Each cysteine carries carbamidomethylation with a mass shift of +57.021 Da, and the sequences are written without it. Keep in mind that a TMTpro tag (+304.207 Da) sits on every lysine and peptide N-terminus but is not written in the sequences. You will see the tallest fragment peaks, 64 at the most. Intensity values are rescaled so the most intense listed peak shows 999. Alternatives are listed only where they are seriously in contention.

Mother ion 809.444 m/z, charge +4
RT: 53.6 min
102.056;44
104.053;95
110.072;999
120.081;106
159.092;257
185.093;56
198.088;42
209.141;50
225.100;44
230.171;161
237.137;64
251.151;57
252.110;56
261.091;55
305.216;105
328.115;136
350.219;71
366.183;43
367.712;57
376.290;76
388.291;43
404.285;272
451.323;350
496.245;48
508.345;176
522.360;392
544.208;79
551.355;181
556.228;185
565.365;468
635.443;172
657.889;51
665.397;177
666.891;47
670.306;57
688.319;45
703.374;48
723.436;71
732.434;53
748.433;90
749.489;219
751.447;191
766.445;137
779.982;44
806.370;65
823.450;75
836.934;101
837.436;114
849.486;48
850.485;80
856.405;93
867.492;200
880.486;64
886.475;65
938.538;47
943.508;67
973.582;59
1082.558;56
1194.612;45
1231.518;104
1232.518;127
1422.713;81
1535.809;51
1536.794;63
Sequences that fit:
  VFNTTPDDLDLHVIYDVSHNIAK - very high, 99%
Theoretical neutral mass: 3233.7218 Da; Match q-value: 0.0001; From protein: RNA-splicing ligase RtcB homolog (Rtcb, Q99LF4); Protein positions: 335-357; Neutral mass: 3233.747 Da
Fragment assignments: immonium H at 110.072, y(2)+ at 522.360, y(1)+ at 451.323, b(1)+ at 404.285, y(4)+ at 749.489, b(5)+ at 867.492, internal PDDLD at 556.228, b(2)+ at 551.355, b(3)+ at 665.397, y(3)+ at 635.443, b(4)+ at 766.445, internal PDD at 328.115, b(12)++ 13C at 837.436, immonium F at 120.081, intact tag at 305.216, b(12)++ at 836.934, b(4)-H2O+ at 748.433, b(10)+ at 1422.713, y(12)++ at 850.485, a(1)+ at 376.290, internal LHV at 350.219, b(13)++ at 886.475, internal HV at 237.137, y(6)+ at 973.582, internal LH at 251.151, internal HN at 252.110, b(11)+ at 1535.809, internal HV-CO at 209.141, b(5)-H2O+ at 849.486, b(8)+ at 1194.612, internal SH at 225.100

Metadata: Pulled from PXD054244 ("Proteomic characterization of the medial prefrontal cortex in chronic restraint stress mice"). The biological source of the sample is Mus musculus. Sample conditions: material: medial prefrontal cortex. Protease used: trypsin. Data acquired on Orbitrap Fusion Lumos.